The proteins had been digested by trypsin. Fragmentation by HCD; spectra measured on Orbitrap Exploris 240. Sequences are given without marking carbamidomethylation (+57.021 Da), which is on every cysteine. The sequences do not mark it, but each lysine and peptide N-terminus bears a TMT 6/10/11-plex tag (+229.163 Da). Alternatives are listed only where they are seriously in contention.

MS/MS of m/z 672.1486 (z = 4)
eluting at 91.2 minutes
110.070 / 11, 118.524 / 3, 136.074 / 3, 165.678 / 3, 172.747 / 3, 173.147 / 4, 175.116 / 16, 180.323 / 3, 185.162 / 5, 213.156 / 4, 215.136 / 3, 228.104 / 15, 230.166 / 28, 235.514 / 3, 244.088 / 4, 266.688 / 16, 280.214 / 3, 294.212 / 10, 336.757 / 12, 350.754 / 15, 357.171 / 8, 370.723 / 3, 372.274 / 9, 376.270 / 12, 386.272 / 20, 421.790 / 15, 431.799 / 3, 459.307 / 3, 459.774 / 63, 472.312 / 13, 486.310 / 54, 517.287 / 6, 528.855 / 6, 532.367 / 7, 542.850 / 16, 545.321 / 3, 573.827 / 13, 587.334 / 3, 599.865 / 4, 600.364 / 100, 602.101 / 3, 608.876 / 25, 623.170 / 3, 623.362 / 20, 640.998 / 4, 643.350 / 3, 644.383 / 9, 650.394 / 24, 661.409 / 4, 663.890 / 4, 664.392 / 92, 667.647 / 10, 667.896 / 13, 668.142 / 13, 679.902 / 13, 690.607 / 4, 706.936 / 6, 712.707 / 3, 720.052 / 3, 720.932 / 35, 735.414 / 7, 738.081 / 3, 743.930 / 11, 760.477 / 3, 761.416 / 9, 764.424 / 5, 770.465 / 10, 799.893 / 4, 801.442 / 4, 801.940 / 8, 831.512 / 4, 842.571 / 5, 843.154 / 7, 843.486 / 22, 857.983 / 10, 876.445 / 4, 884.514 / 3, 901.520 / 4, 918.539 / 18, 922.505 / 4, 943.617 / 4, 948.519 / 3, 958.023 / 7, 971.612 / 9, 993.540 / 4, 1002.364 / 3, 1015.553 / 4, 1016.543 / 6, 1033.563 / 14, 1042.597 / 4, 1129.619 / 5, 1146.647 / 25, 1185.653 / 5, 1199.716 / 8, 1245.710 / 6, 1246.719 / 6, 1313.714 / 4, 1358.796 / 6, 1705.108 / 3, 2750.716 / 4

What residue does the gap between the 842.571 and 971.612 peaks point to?
The observed gap, 129.041, agrees with the residue mass of glutamate (E), 129.043.

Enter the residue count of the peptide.
Residues: 18.

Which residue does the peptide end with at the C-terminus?
R, arginine.

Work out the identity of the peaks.
b7^2+ (600.364), b8^2+ (664.392), y6^2+ (459.774), b5^2+ (486.310), b9^2+ (720.932), cleaved tag (230.166), y8 (1146.647), b3^2+ (386.272), y9^2+ (623.362), y6 (918.539), b6^2+ (542.850), y1 (175.116), y2^2+ (266.688), b4^2+ (421.790), b2^2+ (350.754), y7 (1033.563), y10^2+ (679.902), y8^2+ (573.827), p-NH3^4+ iso1 (668.142), p-NH3^4+ (667.896), y11^2+ (743.930), y13^2+ (857.983), b10^2+ (770.465), b1^2+ (294.212), p-H2O^4+ (667.647), y3-NH3 (644.383), b5 (971.612), b7 (1199.716), y12^2+ iso1 (801.940), int(LDQ) (357.171), y11-NH3^2+ (735.414), y15^2+ (958.023), y2 (532.367), y9 iso1 (1246.719), y7^2+ (517.287), y9 (1245.710), y10 (1358.796), y7-NH3 (1016.543), b4 (842.571), int(LV-CO) (185.162), y8-NH3 (1129.619), y12^2+ (801.442), int(LV) (213.156), y16^2+ (993.540), y3 (661.409), y7-H2O (1015.553), y5 (831.512), a5 (943.617), int(DQ) (244.088), y14^2+ (922.505), y6-NH3 (901.520), y4 (760.477), b12^2+ (884.514)

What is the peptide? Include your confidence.
KLAAELDQLVIDSAVEKR (99%)

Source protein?
Arf-GAP with coiled-coil, ANK repeat and PH domain-containing protein (Acap3, Q6NXL5), residues 217 to 234.

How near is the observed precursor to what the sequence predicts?
Compared with the calculated m/z (672.1584), the error amounts to -14.6 ppm.

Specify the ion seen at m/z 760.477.
That's y4 at m/z 760.477, in other words the last 4 residues (VEKR), charge 1+.

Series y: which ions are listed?
y1, y2, y3, y4, y5, y6, y7, y8, y9, y10, y11, y12, y13, y14, y15 and y16.